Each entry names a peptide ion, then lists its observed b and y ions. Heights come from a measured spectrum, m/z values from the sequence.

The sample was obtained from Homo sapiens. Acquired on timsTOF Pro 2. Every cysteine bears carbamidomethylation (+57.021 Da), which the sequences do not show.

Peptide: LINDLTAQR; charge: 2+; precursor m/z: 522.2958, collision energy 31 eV
303.18|16% (y2)
341.22|14% (b3)
374.21|41% (y3)
456.25|14% (b4)
475.26|53% (y4)
569.33|8% (b5)
588.35|19% (y5)
703.37|34% (y6)
817.42|100% (y7)
930.50|36% (y8)

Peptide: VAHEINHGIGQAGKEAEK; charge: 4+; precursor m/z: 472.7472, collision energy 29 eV
276.16|39% (y2)
331.18|32% (y6²⁺)
347.19|21% (y3)
366.70|49% (y7²⁺)
401.20|82% (b7²⁺)
429.71|37% (b8²⁺)
430.73|75% (y8²⁺)
437.21|31% (b4)
459.24|16% (y9²⁺)
476.24|49% (y4)
486.26|38% (b9²⁺)
515.78|53% (y10²⁺)
550.30|12% (b5)
578.80|100% (b11²⁺)
604.33|30% (y5)
612.82|54% (y12²⁺)
614.32|8% (b12²⁺)
642.83|34% (b13²⁺)
661.35|67% (y6)
664.34|34% (b6)
669.84|33% (y13²⁺)
726.38|45% (y14²⁺)
732.39|45% (y7)
771.39|29% (b15²⁺)
790.90|40% (y15²⁺)
801.40|20% (b7)
858.42|24% (b8)
859.43|7% (y16²⁺)
860.45|34% (y8)
917.47|31% (y9)
1156.59|26% (b11)

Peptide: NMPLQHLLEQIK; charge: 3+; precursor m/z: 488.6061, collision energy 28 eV
504.80|100% (y8²⁺)
517.30|58% (y4)
561.34|71% (y9²⁺)
609.86|37% (y10²⁺)
630.38|62% (y5)
743.47|58% (y6)
880.53|49% (y7)
1008.58|45% (y8)
1121.67|32% (y9)

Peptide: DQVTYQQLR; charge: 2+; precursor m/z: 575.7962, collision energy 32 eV
244.09|28% (b2)
288.20|31% (y2)
343.16|39% (b3)
416.26|43% (y3)
444.21|29% (b4)
544.32|46% (y4)
707.38|46% (y5)
808.43|99% (y6)
863.39|4% (b7)
907.50|100% (y7)
1035.56|18% (y8)

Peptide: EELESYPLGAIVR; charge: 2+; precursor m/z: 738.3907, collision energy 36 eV
259.09|25% (b2)
372.18|100% (b3)
387.27|33% (y3)
458.31|13% (y4)
501.22|30% (b4)
515.33|29% (y5)
588.25|27% (b5)
628.41|16% (y6)
725.47|60% (y7)
751.31|30% (b6)
888.53|23% (y8)
975.56|79% (y9)
1018.47|22% (b9)
1089.51|16% (b10)
1104.60|37% (y10)
1202.59|5% (b11)
1217.69|61% (y11)